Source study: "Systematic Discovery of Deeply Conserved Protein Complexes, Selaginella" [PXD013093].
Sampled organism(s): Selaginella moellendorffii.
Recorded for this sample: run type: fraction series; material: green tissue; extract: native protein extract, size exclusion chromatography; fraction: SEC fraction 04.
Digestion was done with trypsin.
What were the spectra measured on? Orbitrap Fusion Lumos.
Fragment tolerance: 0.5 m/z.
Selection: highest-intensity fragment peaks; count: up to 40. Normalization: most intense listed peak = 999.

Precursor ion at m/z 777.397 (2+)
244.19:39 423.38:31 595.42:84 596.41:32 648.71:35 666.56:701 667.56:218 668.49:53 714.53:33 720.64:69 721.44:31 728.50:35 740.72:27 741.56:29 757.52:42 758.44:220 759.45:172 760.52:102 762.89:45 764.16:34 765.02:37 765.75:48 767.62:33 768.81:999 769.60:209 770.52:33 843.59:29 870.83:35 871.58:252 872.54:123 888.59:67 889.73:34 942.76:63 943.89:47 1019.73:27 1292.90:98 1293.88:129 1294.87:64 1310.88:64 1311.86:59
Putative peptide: QPEQEYIPPLDPK
How sure: 0.90
PTMs: none | Molecular formula: C71H108N16O23 | Explained intensity: 72% | Bonds covered: 3 of 12 | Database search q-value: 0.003 | Precursor neutral mass: 1552.779 Da
Ions assigned:
244.19 39 y2
423.38 31 ?
595.42 84 b5-NH3
596.41 32 b5-NH3 isotope
648.71 35 y6-H2O
666.56 701 y6
667.56 218 y6 isotope
668.49 53 ?
714.53 33 ?
720.64 69 ?
721.44 31 ?
728.50 35 ?
740.72 27 ?
741.56 29 ?
757.52 42 b6-H2O
758.44 220 b6-NH3
759.45 172 ?
760.52 102 ?
762.89 45 ?
764.16 34 ?
765.02 37 ?
765.75 48 ?
767.62 33 ?
768.81 999 parent-H2O 2+
769.60 209 ?
770.52 33 ?
843.59 29 ?
870.83 35 ?
871.58 252 b7-NH3
872.54 123 b7-NH3 isotope
888.59 67 b7
889.73 34 b7 isotope
942.76 63 y8
943.89 47 y8 isotope
1019.73 27 ?
1292.90 98 b11-H2O
1293.88 129 b11-NH3
1294.87 64 b11-NH3 isotope
1310.88 64 ?
1311.86 59 ?